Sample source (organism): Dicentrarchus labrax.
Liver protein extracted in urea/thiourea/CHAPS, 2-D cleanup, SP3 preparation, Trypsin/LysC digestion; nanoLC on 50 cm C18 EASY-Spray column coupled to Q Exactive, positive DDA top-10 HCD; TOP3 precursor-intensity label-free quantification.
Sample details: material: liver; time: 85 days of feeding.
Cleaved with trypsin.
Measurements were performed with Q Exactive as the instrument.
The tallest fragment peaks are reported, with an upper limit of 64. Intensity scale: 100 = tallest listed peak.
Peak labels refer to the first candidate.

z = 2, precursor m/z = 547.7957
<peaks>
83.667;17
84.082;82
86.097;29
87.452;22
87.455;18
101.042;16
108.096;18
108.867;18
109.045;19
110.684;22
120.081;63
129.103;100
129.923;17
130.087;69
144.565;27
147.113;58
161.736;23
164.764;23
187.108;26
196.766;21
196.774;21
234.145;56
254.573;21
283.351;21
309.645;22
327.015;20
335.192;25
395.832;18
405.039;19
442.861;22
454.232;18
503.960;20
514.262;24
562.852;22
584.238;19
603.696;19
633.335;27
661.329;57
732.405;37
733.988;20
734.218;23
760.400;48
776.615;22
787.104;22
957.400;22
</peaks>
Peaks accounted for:
84.082,immonium K-NH3
120.081,immonium F
129.103,y1-H2O+
130.087,y1-NH3+
147.113,y1+
234.145,y2+
335.192,y3+
514.262,b4+
633.335,a5+
661.329,b5+
732.405,a6+
760.400,b6+
Possible identities:
  REEVFVTSK [high, 99%]
Modifications: none
Error: +0.1 ppm
Backbone bonds with an ion: 5 of 8
Order not fixed by the main ion series: R1-V4